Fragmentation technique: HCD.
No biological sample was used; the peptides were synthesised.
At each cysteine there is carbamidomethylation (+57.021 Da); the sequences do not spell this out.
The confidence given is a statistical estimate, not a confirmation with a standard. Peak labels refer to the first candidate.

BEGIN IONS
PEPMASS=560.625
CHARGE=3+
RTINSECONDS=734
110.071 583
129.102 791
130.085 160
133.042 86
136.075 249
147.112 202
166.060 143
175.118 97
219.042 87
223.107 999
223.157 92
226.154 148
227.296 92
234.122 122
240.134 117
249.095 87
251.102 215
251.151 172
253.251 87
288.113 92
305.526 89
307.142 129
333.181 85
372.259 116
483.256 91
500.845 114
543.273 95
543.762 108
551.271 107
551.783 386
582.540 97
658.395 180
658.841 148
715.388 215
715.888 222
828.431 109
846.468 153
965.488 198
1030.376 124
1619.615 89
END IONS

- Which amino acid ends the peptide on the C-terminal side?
  The residue is lysine (K).

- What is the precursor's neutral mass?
  A neutral mass of 1678.853 Da follows from (m/z − 1.00728) × 3.

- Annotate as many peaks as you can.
  147.112 [y1] | 333.181 [y3] | 828.431 [y7] | 965.488 [y8] | 483.256 [y8^2] | 551.783 [y9^2] | 658.841 [y11^2] | 251.102 [b2] | 715.388 [b6] | 129.102 [y1-H2O] | 130.085 [y1-NH3] | 543.273 [y9-NH3^2] | 223.107 [a2] | 223.157 [int IH-CO] | 251.151 [int IH] | 110.071 [imm H] | 136.075 [imm Y]

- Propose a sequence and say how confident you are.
  SYLTIHHRTHTGEK
P(correct): 0.99